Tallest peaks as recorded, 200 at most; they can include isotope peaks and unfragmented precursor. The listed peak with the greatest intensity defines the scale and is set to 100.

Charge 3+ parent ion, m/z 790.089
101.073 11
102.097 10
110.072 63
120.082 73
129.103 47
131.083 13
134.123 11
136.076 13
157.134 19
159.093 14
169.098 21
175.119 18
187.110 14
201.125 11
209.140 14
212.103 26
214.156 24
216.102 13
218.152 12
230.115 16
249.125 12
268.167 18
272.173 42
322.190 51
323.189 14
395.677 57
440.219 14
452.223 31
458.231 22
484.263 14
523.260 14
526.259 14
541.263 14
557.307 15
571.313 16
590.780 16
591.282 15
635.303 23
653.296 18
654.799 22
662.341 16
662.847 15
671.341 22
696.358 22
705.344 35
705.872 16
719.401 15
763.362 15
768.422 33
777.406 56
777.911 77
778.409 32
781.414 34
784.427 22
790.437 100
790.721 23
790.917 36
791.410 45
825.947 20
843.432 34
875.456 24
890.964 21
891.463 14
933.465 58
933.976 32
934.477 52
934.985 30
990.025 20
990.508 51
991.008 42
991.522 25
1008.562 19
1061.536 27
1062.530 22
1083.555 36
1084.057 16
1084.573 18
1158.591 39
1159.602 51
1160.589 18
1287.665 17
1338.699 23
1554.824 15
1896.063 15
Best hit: SGALEILMPAVQPADLWKESGR [fairly high]
Elemental formula: C105H170N28O32S
Cleavages seen: 9 of 21
Measured neutral mass: 2367.245 Da
Stretches of unproven order: S1-A3, L4-E5, L7-M8, P9-Q12, L16-G21
Interpreted peaks: y1 175.119, y7 875.456, y8 990.508, y9 1061.536, y10 1158.591, y14(2+) 777.406, b3 216.102, b5 458.231, b6 571.313, y11-17(2+) 635.303, y16-17(2+) 890.964, b5-18 440.219, imm. Q 101.073, imm. W 159.093, y14(2+) iso1 777.911, y14(2+) iso2 778.409, y16-17(2+) iso1 891.463, y10 iso1 1159.602

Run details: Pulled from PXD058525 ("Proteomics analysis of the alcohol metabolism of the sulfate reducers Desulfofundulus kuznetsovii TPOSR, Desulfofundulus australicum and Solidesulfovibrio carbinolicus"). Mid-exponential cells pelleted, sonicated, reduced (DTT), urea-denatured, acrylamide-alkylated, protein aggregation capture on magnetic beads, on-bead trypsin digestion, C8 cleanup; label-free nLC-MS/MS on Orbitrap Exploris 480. Recorded for this sample: material: cells; genotype: wild type; treatment: electron donor: methanol; dose: 20 mM; medium: sulfate basal medium with cobalt and vitamin B12; time: mid-exponential phase. Protein cleavage by trypsin. MS2 spectra: HCD, acquired on Orbitrap Exploris 480.